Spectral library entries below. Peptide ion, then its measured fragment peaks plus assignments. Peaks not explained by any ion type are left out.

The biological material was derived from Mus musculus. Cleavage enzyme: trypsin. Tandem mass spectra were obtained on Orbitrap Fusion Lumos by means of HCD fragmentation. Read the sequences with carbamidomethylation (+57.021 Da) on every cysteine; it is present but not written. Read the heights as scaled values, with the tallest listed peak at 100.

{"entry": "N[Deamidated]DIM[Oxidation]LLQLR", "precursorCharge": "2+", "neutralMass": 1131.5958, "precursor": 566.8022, "peak_mz": [175.118, 201.122, 203.065, 229.117, 231.060, 233.131, 261.125, 288.202, 316.149, 344.144, 363.235, 374.209, 376.152, 395.234, 416.260, 419.777, 427.180, 451.776, 463.183, 473.168, 491.179, 500.280, 529.343, 534.804, 540.261, 604.263, 642.427, 725.463, 789.461, 838.545, 902.544, 953.571, 1017.570], "ab": [16, 8, 4, 5, 23, 6, 13, 16, 8, 14, 9, 7, 5, 7, 37, 12, 8, 9, 4, 4, 16, 10, 63, 20, 8, 7, 100, 64, 65, 9, 8, 4, 7], "ann": ["y1", "int DI-CO", "a2", "int DI", "b2", "int IM[Oxidation]-CO", "int IM[Oxidation]", "y2", "a3", "b3", "y6-CH4SO++", "int IM[Oxidation]L", "int DIM[Oxidation]", "y6++", "y3", "y7-CH4SO++", "b4-CH4SO", "y7++", "a4", "b4-H2O", "b4", "y8-H2O++", "y4", "parent-CH4SO++", "b5-CH4SO", "b5", "y5", "y6-CH4SO", "y6", "y7-CH4SO", "y7", "y8-CH4SO", "y8"]}
Probability correct: 99%

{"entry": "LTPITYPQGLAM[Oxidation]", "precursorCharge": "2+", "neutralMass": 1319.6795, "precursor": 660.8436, "peak_mz": [166.052, 173.091, 183.148, 187.143, 211.143, 215.138, 226.118, 237.089, 283.139, 294.180, 312.190, 350.173, 360.190, 378.201, 389.182, 396.223, 407.194, 425.274, 467.259, 475.253, 508.311, 526.321, 535.252, 568.307, 632.304, 671.373, 689.385, 700.363, 731.369, 795.367, 953.504, 971.514, 1106.550], "ab": [49, 11, 22, 10, 14, 11, 14, 66, 12, 38, 26, 4, 4, 4, 4, 24, 12, 4, 17, 14, 5, 3, 4, 18, 100, 11, 6, 4, 7, 14, 3, 3, 3], "ann": ["y1", "y2-CH4SO", "int PI-CO", "a2", "int PI", "b2", "int PQ", "y2", "int PQG", "b3-H2O", "b3", "y3", "int ITY-H2O", "int ITY", "y4-H2O", "int PQGL", "y4", "b4", "int PQGLA", "int PITY", "b5-H2O", "b5", "y5", "y6-CH4SO", "y6", "b6-H2O", "b6", "int PITYPQ", "y7-CH4SO", "y7", "b9-H2O", "b9", "y10"]}
Probability correct: 99%